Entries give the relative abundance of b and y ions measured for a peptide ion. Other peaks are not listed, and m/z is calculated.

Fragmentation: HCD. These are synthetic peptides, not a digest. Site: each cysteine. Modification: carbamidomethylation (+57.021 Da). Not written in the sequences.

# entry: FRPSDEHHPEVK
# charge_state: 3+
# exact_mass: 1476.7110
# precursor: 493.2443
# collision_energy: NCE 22
mass/charge  abundance  assignment
147.113  9  y1
246.181  48  y2
304.177  2  b2
305.171  11  y5 2+
373.701  17  y6 2+
435.199  16  b7 2+
438.222  46  y7 2+
472.277  26  y4
503.728  34  b8 2+
587.778  4  y10 2+
603.289  37  b5
609.336  12  y5
616.776  100  b10 2+
666.310  27  b11 2+
732.331  10  b6
869.390  10  b7
1006.449  2  b8
END

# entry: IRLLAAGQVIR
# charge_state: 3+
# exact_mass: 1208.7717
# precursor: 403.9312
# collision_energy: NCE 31
mass/charge  abundance  assignment
175.119  75  y1
192.142  1  b3 2+
194.139  2  y3 2+
258.169  3  y4 2+
284.202  3  b5 2+
288.203  51  y2
319.721  3  b6 2+
383.277  15  b3
387.271  88  y3
412.261  2  b8 2+
496.361  40  b4
515.330  31  y4
548.851  3  y10 2+
567.398  100  b5
572.352  69  y5
638.435  32  b6
643.389  22  y6
695.456  20  b7
714.426  6  y7
823.515  14  b8
END

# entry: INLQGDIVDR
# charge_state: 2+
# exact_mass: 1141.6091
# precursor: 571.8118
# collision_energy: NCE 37
mass/charge  abundance  assignment
175.119  56  y1
228.134  100  b2
290.146  10  y2
341.218  17  b3
389.214  14  y3
401.706  1  y7 2+
502.298  51  y4
617.325  9  y5
674.347  76  y6
802.405  39  y7
915.489  36  y8
1029.532  14  y9
END

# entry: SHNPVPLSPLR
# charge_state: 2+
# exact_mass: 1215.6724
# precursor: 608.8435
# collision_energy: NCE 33
mass/charge  abundance  assignment
175.119  4  y1
225.098  100  b2
339.141  35  b3
341.716  2  y6 2+
385.256  3  y3
436.194  2  b4
472.288  3  y4
535.262  5  b5
565.327  2  y10 2+
682.425  37  y6
781.493  3  y7
878.546  77  y8
992.589  33  y9
END

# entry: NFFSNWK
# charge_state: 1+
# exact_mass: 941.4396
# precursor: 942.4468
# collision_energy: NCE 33
mass/charge  abundance  assignment
147.113  15  y1
262.119  94  b2
333.192  78  y2
409.187  100  b3
447.235  56  y3
496.219  25  b4
534.267  94  y4
610.262  10  b5
681.336  66  y5
796.341  17  b6
828.404  13  y6
END

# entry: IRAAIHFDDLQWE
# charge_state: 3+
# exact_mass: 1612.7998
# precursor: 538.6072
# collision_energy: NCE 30
mass/charge  abundance  assignment
148.060  35  y1
331.708  9  b6 2+
334.140  19  y2
341.230  2  b3
405.243  5  b7 2+
412.267  3  b4
462.756  13  b8 2+
520.270  100  b9 2+
525.351  11  b5
576.812  41  b10 2+
640.841  61  b11 2+
662.410  11  b6
733.881  12  b12 2+
809.478  3  b7
924.505  2  b8
1039.532  5  b9
1152.616  5  b10
1280.675  3  b11
END